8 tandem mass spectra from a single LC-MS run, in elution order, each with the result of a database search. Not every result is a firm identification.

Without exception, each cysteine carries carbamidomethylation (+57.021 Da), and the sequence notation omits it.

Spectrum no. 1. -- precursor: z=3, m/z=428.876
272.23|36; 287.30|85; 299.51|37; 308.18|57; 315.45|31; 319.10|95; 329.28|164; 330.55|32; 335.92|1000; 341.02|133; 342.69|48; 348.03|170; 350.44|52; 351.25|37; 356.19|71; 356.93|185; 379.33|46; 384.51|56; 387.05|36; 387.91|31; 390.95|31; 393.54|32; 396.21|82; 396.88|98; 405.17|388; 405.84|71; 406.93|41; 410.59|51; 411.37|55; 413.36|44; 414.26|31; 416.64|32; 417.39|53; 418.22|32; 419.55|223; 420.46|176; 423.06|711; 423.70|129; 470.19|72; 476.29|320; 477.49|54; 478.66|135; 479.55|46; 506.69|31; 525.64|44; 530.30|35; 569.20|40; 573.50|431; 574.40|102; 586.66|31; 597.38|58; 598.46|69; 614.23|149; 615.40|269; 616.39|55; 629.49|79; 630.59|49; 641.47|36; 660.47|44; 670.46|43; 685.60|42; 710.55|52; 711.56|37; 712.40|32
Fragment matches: y2 at 272.23; y5++ at 287.30; y3 at 329.28; y6++ at 335.92; b6-H2O++ at 348.03; b6++ at 356.93; b7++ at 405.17; prec-H2O+++ at 423.06; y4 at 476.29; b8++ at 478.66; y5 at 573.50; y5 M+1 at 574.40; b5 at 615.40; b5 M+1 at 616.39; y6 at 670.46
Top candidate: FSHQN(+0.98)PPFGPR
How sure: 50%
Also possible: FSHQ(+0.98)NPPFGPR (45%)

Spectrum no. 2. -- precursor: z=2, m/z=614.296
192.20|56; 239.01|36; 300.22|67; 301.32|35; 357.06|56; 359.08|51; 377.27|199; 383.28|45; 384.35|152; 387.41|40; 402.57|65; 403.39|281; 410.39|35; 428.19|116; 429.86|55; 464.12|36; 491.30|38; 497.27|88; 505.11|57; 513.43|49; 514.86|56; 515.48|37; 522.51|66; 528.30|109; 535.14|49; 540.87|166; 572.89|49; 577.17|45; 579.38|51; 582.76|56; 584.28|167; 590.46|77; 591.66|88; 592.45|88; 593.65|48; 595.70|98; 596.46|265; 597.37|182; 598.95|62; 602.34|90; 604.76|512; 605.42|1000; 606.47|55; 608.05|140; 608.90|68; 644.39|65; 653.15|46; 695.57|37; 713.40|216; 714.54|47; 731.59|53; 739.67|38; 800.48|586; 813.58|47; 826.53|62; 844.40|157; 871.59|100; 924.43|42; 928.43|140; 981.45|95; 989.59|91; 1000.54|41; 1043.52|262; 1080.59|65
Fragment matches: b3 at 300.22; y3 at 384.35; b5 at 428.19; y4 at 497.27; b11++ at 540.87; y5 at 584.28; prec-H2O++ at 605.42; b7 at 644.39; y6 at 713.40; y6 M+1 at 714.54; y7 at 800.48; b9-H2O at 826.53; b9 at 844.40; y8 at 871.59; y9 at 928.43; b10 at 981.45; y10 at 1043.52; b11 at 1080.59
Top candidate: LADGASESLHVE
How sure: 99%
Share of listed intensity explained: 48% | Cleavages seen: 10 of 11 | Order taken from the database: L1-A2

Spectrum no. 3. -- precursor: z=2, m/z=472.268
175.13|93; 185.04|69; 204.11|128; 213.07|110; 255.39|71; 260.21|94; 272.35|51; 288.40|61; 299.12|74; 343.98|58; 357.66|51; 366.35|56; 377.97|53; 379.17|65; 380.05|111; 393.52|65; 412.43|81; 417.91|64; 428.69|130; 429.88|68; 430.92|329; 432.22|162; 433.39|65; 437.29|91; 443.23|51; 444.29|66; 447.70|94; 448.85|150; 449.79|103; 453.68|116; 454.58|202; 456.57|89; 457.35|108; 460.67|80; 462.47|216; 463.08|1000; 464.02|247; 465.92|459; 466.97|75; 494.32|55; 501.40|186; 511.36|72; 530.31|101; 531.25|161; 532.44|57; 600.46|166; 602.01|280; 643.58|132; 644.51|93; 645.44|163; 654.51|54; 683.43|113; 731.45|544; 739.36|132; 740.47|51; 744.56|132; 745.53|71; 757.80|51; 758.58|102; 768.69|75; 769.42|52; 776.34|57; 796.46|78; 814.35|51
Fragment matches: b2 at 185.04; y2 at 204.11; y4 at 432.22; y4 M+1 at 433.39; prec-H2O++ at 463.08; b5-NH3 at 494.32; b5 at 511.36; y5 at 531.25; y5 M+1 at 532.44; y6 at 645.44; b7 at 739.36; b8 at 796.46
Top candidate: SPLNVVEGK picked at isotope +1
How sure: 99%
Share of listed intensity explained: 26% | Cleavages seen: 6 of 8 | Order taken from the database: S1-P2, V6-E7

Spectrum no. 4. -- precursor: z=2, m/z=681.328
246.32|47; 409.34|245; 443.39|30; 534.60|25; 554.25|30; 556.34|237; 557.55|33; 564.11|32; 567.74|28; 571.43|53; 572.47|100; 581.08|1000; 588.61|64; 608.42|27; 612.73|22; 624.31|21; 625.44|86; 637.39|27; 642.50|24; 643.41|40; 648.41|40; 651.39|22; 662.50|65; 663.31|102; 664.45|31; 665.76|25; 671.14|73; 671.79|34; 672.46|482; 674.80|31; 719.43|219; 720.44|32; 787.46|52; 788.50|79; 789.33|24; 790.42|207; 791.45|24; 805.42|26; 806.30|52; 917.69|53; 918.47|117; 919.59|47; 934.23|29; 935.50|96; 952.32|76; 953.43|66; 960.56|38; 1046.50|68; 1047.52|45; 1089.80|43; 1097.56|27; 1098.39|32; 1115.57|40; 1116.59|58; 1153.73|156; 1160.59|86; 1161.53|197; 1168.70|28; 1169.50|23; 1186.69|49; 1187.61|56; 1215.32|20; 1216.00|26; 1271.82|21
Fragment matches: y2 at 246.32; y3 at 409.34; b4 at 443.39; b5-H2O at 554.25; y4 at 556.34; b5 at 572.47; y9++ at 581.08; b6-H2O at 625.44; b6 at 643.41; prec-H2O++ at 672.46; y5 at 719.43; y5 M+1 at 720.44; b7-H2O at 788.50; y6 at 790.42; y6 M+1 at 791.45; b8-H2O at 935.50; b9 at 1116.59; y9 at 1161.53; b10 at 1187.61
Top candidate: TVNQQ(+0.98)AYFYAR
How sure: 70%
Also possible: TVNQ(+0.98)QAYFYAR (15%); TVN(+0.98)QQAYFYAR (10%)

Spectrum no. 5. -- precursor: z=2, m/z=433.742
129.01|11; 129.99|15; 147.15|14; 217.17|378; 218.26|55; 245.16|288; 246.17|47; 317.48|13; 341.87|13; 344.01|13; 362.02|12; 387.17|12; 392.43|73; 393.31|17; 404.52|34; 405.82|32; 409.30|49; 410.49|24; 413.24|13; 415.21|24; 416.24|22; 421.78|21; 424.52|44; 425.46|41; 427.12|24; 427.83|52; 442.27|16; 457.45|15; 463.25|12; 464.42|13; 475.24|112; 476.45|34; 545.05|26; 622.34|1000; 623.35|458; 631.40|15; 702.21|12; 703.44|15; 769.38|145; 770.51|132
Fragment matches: a2 at 217.17; b2 at 245.16; b3 at 392.43; b3 M+1 at 393.31; y5 at 475.24; y6 at 622.34; y6 M+1 at 623.35; y7 at 769.38
Top candidate: PFFASGLK
How sure: 50%
Also possible: PFFASVAK (40%)

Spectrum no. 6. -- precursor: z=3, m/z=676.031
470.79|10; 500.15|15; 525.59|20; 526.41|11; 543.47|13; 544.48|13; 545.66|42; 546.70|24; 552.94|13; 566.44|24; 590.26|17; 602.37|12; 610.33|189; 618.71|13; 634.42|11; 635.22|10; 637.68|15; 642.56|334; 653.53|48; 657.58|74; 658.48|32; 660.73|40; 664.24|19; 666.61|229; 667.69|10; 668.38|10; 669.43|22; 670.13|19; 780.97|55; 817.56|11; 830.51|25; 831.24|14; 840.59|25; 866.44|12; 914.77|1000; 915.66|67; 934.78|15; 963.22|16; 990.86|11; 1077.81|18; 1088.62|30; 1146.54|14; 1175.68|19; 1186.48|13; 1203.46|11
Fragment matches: y9++ at 545.66; y10++ or y16+++ at 610.33; y17+++ at 642.56; y13++ at 780.97; y14++ at 830.51; y7 at 840.59; y16++ at 914.77
Top candidate: VPPAVNQVELHPGWQQPK picked at isotope +2
How sure: 99%
Share of listed intensity explained: 63% | Cleavages seen: 6 of 17 | Order taken from the database: P3-A4, N6-E9, L10-H11, P12-K18

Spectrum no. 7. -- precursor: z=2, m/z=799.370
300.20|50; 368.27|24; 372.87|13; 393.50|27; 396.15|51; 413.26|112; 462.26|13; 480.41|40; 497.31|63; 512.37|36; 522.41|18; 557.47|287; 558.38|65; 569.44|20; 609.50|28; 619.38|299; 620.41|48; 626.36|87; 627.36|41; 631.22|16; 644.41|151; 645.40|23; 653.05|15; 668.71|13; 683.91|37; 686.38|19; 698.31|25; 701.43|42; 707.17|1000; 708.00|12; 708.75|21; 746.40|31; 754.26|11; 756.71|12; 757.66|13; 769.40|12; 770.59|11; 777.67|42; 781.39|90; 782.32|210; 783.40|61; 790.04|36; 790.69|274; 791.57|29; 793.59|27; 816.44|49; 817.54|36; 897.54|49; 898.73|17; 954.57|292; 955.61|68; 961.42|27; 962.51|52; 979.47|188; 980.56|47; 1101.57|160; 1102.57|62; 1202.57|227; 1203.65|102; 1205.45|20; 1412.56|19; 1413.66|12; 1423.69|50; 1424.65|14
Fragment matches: a4 at 368.27; b4 at 396.15; b5-NH3 at 480.41; b5 at 497.31; y5 at 619.38; y5 M+1 at 620.41; b6-H2O at 626.36; b6 at 644.41; b6 M+1 at 645.40; b7 at 701.43; y12++ at 707.17; y6 at 782.32; y6 M+1 at 783.40; prec-H2O++ at 790.69; b8 at 816.44; y7 at 897.54; y7 M+1 at 898.73; y8 at 954.57; y8 M+1 at 955.61; b9-H2O at 961.42; b9-NH3 at 962.51; b9 at 979.47; b9 M+1 at 980.56; y9 at 1101.57; y9 M+1 at 1102.57; y10 at 1202.57; y10 M+1 at 1203.65; b13 at 1423.69; b13 M+1 at 1424.65
Top candidate: ANPITFGDYPESMR
How sure: 99%
Share of listed intensity explained: 75% | Cleavages seen: 8 of 13 | Order taken from the database: A1-N2, P3-I4, P10-M13

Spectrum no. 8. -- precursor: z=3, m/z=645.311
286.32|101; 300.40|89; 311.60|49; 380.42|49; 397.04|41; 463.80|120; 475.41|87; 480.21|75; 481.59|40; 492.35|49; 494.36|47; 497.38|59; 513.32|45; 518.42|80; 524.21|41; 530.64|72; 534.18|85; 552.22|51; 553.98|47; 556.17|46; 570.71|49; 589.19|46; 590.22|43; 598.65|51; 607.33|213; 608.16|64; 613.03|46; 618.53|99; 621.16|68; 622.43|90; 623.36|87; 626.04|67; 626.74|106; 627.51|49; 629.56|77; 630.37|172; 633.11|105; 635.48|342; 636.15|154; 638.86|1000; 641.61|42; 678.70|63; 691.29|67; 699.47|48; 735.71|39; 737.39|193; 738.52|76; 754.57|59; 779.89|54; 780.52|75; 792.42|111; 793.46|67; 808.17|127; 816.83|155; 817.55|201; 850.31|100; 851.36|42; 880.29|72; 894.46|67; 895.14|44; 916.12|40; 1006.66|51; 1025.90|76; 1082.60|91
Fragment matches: b2 at 300.40; y3 at 475.41; y15+++ at 607.33; y4 at 622.43; prec-H2O+++ at 638.86; y5 at 737.39; y5 M+1 at 738.52; b6 at 754.57; y14-H2O++ at 808.17; y14++ at 816.83; y6 at 850.31; y6 M+1 at 851.36; b10 at 1082.60
Top candidate: IWDHSDGSLAIDFYHR picked at isotope +2
How sure: 90%
Share of listed intensity explained: 38% | Cleavages seen: 7 of 15 | Order taken from the database: D3-D6, G7-A10, Y14-R16

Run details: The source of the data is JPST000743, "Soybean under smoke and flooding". Experimental condition: organism: Glycine max. Enzyme: trypsin. Instrument used: LTQ Orbitrap. Low-resolution MS/MS; allow 0.5 m/z on fragment masses.